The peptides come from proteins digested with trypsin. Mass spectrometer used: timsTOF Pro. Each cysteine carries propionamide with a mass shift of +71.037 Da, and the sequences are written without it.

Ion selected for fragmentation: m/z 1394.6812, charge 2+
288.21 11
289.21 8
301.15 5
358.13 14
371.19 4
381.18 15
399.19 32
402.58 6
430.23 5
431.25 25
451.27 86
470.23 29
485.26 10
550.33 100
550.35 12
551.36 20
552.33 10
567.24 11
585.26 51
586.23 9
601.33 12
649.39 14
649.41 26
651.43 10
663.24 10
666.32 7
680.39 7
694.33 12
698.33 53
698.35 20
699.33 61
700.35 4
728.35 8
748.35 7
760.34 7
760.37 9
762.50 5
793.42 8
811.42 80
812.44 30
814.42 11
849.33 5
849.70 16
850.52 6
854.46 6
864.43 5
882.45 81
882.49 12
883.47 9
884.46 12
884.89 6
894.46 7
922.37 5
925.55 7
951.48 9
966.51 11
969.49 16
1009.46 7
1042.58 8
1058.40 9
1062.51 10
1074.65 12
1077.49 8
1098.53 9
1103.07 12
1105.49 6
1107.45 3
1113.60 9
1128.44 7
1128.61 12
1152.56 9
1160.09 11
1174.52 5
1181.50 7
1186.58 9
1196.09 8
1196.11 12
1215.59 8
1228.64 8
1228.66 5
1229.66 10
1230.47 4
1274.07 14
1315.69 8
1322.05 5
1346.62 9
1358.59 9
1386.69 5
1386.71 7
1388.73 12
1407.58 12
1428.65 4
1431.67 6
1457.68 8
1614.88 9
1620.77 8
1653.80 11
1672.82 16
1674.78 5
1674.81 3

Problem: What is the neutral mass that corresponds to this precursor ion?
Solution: Evaluating 2 × (m/z − 1.00728) gives 2787.348 Da.

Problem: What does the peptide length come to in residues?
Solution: Residues: 25.

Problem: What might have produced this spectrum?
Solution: [Gln->pyro-Glu]-QTSVADLLASFNDQSTSDYLVVYLR
P(correct): 99%
Alternative assignments: nothing close

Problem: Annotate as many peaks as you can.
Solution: 451.27 (y3+), 550.33 (y4+), 649.41 (y5+), 762.50 (y6+), 925.55 (y7+), 1228.66 (y10+), 1315.69 (y11+), 1672.82 (y14+), 1160.09 (y20++), 399.19 (b4+), 470.23 (b5+), 585.26 (b6+), 698.33 (b7+), 811.42 (b8+), 882.45 (b9+), 969.49 (b10+), 1186.58 (y21-H2O++), 381.18 (b4-H2O+), 567.24 (b6-H2O+), 793.42 (b8-H2O+), 864.43 (b9-H2O+), 951.48 (b10-H2O+), 1098.53 (b11-H2O+), 371.19 (a4+), 358.13 (int NDQ)

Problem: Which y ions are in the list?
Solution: y3, y4, y5, y6, y7, y10, y11, y14 and y20.

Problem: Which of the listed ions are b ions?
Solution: b4, b5, b6, b7, b8, b9 and b10.

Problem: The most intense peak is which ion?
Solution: m/z 550.33: y4+, the last 4 residues (VYLR), charge 1+.

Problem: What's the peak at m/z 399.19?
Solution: Ion: b4+. m/z: 399.19. Corresponds to the first 4 residues (QTSV), charge 1+.